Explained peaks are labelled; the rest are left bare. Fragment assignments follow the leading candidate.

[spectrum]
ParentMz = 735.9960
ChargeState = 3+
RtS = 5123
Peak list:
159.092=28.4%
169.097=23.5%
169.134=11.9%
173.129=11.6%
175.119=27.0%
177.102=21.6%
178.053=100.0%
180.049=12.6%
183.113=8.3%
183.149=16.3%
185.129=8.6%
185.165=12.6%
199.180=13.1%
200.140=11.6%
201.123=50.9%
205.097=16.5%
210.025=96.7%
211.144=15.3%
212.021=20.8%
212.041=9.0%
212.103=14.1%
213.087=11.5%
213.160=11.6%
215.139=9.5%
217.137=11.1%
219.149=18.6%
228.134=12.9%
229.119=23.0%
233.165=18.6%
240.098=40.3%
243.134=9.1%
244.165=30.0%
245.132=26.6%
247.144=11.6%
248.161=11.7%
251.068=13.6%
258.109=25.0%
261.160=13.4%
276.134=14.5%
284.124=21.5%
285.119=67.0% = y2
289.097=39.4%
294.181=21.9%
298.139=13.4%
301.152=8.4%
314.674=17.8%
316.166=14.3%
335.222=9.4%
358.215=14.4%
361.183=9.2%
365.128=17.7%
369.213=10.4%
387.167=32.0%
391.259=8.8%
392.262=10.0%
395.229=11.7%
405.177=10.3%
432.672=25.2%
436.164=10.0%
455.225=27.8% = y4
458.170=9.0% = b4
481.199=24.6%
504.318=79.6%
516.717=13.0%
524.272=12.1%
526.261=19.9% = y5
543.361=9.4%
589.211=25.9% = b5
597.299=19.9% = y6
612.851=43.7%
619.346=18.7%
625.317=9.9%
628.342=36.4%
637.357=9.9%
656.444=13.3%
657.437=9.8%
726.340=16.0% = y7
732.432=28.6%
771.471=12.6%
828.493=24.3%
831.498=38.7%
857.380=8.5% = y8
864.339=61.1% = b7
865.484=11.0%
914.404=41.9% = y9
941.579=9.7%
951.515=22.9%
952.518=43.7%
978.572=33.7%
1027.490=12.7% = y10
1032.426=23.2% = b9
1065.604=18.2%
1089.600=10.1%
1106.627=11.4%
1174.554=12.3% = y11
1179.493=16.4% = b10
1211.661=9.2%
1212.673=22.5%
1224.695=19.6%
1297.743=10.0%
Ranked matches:
#1 C[+57.0215]PEAMFQPAFLGMEAAGIHE: 99%
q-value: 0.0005
Neutral mass: 2204.966 Da
Residues whose order the peaks leave open: C1-A4, F6-Q7, P8-A9, G17-I18, H19-E20

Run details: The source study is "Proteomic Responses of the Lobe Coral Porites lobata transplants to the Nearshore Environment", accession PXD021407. Organism of origin: Porites lobata. Sample details: material: coral fragment; extract: host S9 post-mitochondrial protein fraction, tryptic digest. Protease: trypsin. Instrument: Q Exactive, HCD.